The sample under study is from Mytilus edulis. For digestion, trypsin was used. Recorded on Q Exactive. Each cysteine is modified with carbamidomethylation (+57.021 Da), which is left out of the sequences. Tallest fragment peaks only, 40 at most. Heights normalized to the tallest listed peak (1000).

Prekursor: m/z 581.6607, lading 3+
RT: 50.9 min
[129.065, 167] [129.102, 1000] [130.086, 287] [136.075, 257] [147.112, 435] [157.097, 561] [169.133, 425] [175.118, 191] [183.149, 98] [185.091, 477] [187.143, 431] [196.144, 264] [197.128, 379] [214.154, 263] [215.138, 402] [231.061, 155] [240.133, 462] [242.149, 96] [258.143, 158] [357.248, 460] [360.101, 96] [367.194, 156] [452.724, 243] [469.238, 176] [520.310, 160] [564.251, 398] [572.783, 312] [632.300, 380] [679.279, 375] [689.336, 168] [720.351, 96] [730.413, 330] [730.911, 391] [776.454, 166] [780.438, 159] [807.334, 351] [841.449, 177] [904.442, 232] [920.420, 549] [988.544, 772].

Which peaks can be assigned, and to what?
129.102 -> y1-H2O, 988.544 -> y8, 157.097 -> a2, 185.091 -> b2, 357.248 -> y3, 147.112 -> y1, 730.911 -> y12++ iso1, 632.300 -> int PDQKY, 730.413 -> y12++, 130.086 -> y1-NH3, 136.075 -> imm(Y), 469.238 -> int KPDQ, 520.310 -> y4, 367.194 -> b4-H2O

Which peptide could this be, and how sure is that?
SPVTLEKPDQKYPLK
Match confidence: 99%
Other candidates: -

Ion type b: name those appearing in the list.
b2.

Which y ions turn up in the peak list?
y1, y3, y4, y8 and y12.

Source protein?
NADH-cytochrome b5 reductase (MEDL_24810, A0A8S3RX71), residues 37 to 51.

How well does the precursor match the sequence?
Expected m/z 581.6611; deviation -0.7 ppm.